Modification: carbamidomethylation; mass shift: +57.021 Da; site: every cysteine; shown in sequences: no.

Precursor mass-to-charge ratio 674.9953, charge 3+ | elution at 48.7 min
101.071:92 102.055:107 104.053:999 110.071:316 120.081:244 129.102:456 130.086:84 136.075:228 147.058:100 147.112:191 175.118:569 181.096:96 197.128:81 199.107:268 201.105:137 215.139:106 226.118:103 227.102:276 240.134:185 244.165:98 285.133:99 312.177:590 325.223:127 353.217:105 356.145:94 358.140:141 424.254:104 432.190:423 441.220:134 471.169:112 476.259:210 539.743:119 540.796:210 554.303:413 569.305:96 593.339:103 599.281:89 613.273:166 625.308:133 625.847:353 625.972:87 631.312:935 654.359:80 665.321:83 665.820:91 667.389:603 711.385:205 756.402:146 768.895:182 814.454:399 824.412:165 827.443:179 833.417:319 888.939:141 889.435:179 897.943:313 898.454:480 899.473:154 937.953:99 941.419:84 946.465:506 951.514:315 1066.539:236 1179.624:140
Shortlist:
1. MPEEDNKIDHFILEHR [99%]
Modifications: none
Chemical formula: C88H135N25O28S
Error: +0.6 ppm
Explained intensity: 65%
From protein: FSD1-like protein (FSD1L, Q9BXM9)
Neutral mass: 2021.964 Da
Residues the ladder does not order: none
Interpreted peaks: 102.06 (immonium E) | 104.05 (immonium M) | 110.07 (immonium H) | 120.08 (immonium F) | 175.12 (y1) | 199.11 (int(PE-28)) | 201.11 (a2) | 227.10 (int(PE)) | 285.13 (int(HF)) | 312.18 (y2) | 356.15 (int(PEE)) | 358.14 (b3) | 441.22 (y3) | 471.17 (int(PEED)) | 476.26 (y7(2+)) | 554.30 (y4) | 631.31 (y15(3+)) | 654.36 (y10(2+)) | 667.39 (y5) | 711.39 (y11(2+)) | 768.90 (y12(2+)) | 814.45 (y6) | 824.41 (y13-18(2+)) | 833.42 (y13(2+)) | 888.94 (y14-18(2+)) | 889.44 (y14-18(2+) iso1) | 897.94 (y14(2+)) | 937.95 (y15-17(2+)) | 946.47 (y15(2+)) | 951.51 (y7) | 1066.54 (y8) | 1179.62 (y9)

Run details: Species of origin: Homo sapiens. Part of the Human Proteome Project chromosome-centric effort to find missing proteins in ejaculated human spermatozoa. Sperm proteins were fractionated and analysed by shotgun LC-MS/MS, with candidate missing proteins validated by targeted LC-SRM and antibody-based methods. Peptides were produced with trypsin as the protease. The fragments were produced by HCD.